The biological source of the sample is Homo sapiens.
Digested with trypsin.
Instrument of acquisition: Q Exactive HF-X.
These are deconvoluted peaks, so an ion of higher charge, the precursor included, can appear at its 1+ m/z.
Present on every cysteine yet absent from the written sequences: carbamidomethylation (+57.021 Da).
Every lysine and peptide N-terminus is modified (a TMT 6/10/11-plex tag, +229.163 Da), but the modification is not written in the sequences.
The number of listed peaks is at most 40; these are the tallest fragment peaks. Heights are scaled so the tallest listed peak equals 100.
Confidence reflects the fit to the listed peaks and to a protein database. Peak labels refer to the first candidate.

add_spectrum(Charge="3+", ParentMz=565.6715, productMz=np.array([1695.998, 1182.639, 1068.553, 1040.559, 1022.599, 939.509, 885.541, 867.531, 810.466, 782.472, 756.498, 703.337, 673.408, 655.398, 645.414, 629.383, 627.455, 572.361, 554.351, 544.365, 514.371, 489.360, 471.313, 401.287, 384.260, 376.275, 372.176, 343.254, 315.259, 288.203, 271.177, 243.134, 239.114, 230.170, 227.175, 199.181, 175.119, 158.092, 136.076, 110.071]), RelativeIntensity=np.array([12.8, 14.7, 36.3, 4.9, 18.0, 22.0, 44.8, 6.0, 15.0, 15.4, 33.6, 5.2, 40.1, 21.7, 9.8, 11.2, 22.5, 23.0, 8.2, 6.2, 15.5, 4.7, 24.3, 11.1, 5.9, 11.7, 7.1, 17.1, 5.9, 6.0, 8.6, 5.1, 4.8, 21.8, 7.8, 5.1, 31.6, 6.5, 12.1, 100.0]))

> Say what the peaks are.
y1 at 175.119; y2 at 288.203; y3 at 401.287; y4 at 514.371; y5 at 627.455; y6 at 756.498; y7 at 885.541; y8 at 1022.599; b1 at 343.254; b2 at 471.313; b3 at 572.361; b4 at 673.408; b5 at 810.466; b6 at 939.509; b7 at 1068.553; y1-17 at 158.092; y2-17 at 271.177; y3-17 at 384.260; y7-18 at 867.531; b3-18 at 554.351; b4-18 at 655.398; a1 at 315.259; a3 at 544.365; a4 at 645.414; a5 at 782.472; a7 at 1040.559; int(LL-28) at 199.181; int(LL) at 227.175; int(TH) at 239.114; int(EL) at 243.134; int(EEL) at 372.176; imm(H) at 110.071; intact tag at 230.170

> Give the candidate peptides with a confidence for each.
LQTTHEELLLLR
Posterior probability: 99%

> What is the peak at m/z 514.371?
m/z 514.371 is due to y4, that is, the last 4 residues (LLLR), charge 1+.

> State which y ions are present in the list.
y1, y2, y3, y4, y5, y6, y7 and y8.

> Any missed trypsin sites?
No.

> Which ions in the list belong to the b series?
b1, b2, b3, b4, b5, b6 and b7.